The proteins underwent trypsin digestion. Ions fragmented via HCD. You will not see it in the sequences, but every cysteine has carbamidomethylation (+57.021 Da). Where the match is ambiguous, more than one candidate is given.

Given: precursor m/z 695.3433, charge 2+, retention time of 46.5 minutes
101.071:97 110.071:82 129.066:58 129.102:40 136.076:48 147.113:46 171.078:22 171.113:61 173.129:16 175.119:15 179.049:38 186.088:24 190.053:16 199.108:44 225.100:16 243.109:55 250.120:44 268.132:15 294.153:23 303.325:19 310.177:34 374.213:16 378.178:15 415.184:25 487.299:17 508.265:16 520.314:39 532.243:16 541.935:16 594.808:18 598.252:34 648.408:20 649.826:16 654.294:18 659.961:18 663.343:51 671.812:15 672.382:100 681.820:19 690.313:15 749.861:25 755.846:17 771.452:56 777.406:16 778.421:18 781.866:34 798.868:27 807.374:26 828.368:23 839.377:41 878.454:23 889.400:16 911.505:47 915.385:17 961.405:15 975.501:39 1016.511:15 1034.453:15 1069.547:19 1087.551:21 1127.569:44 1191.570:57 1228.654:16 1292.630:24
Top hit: PTSEGM(+15.99)VGQLQAR (confidence 0.99)
Modifications: oxidation on M6; Monoisotopic mass: 1388.6718 Da; Mass error: +0.2 ppm; Cleavages seen: 8 of 12; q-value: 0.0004; Measured neutral mass: 1388.672 Da; Residues whose order the peaks leave open: S3-E4, G5-M6, G8-Q9, Q11-A12
Annotation:
- 672.38: y6
- 101.07: Q immonium
- 171.11: a2
- 1191.57: y11
- 771.45: y7
- 663.34: p-64(2+)
- 911.51: y9-64
- 199.11: b2
- 975.50: y9
- 415.18: b4
- 1292.63: y12
- 487.30: y4
- 374.21: y3
- 268.13: b3-18
- 175.12: y1